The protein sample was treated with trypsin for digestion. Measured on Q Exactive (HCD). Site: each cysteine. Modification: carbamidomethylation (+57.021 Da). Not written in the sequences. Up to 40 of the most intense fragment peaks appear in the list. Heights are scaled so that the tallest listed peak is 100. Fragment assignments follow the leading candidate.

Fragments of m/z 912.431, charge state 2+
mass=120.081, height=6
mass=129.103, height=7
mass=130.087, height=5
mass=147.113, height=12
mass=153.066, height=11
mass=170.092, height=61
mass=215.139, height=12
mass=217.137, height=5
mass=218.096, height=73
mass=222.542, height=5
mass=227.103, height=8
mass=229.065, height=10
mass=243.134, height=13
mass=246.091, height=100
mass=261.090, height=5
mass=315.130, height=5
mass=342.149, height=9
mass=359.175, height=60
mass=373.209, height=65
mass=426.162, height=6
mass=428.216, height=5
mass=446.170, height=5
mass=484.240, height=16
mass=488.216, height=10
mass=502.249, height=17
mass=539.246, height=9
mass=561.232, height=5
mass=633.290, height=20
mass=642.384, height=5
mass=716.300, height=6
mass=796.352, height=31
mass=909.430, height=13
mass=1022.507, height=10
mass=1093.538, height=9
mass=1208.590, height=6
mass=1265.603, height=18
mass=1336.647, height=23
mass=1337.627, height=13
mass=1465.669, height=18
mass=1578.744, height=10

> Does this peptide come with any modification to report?
None.

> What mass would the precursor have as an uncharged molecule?
1822.847 Da, i.e. (m/z − 1.00728) × 2.

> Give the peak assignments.
147.113 -> y1 +K, 373.209 -> y3 +PE, 502.249 -> y4 +E, 633.290 -> y5 +M, 796.352 -> y6 +Y, 909.430 -> y7 +I, 1022.507 -> y8 +L, 1208.590 -> y10 +DA, 1265.603 -> y11 +G, 1336.647 -> y12 +A, 1465.669 -> y13 +E, 1578.744 -> y14 +I, 246.091 -> b2 +NM, 359.175 -> b3 +I, 488.216 -> b4 +E, 129.103 -> y1-H2O, 130.087 -> y1-NH3, 484.240 -> y4-H2O, 229.065 -> b2-NH3, 342.149 -> b3-NH3, 218.096 -> a2, 215.139 -> IE-CO internal, 227.103 -> EP internal, 243.134 -> IE internal, 261.090 -> ME internal, 315.130 -> AGDA internal

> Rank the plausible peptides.
NMIEAGDALIYMEPEK [99%]

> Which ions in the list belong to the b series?
b2, b3 and b4.